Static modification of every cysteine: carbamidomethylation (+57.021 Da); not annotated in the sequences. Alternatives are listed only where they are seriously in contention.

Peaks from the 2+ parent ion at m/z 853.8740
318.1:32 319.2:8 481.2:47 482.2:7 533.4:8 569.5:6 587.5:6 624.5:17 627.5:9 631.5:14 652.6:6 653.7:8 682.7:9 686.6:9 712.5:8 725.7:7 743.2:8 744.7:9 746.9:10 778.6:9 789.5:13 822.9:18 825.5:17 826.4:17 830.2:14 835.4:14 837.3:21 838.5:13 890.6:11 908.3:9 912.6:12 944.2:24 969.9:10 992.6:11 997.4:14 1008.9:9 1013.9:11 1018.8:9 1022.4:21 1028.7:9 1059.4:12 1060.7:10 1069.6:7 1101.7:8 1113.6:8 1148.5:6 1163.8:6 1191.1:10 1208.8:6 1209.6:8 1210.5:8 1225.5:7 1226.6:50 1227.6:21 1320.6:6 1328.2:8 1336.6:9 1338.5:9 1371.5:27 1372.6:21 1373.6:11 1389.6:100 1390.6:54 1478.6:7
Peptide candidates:
1) SVSLTCM[+15.9949]INGFYPSD - high
Monoisotopic mass: 1705.7328 Da
Intensity explained: 44%
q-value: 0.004
Observed mass: 1705.733 Da
Termini: one end was not made by the enzyme
Order not shown by the fragments: S1-L4, T5-C6, M7-I8, G10-F11, P13-D15
Peak assignments: 318.1 is y3 +PSD, 481.2 is y4 +Y, 1059.4 is y9, 1320.6 is y11 +TC, 908.3 is b8, 1022.4 is b9 +N, 1226.6 is b11 +GF, 1389.6 is b12 +Y, 1209.6 is b11-NH3, 1371.5 is b12-H2O, 482.2 is y4 iso1, 1227.6 is b11 iso1, 1372.6 is b12-H2O iso1, 1390.6 is b12 iso1

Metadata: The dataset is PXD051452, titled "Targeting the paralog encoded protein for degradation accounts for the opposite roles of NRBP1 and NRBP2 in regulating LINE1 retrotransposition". Taxonomy: Homo sapiens. Recorded for this sample: strain: MCF-7; material: cells; extract: immunoprecipitate, in-gel trypsin digest. Protease for the digest: trypsin. Low-resolution MS/MS; allow 0.5 m/z on fragment masses.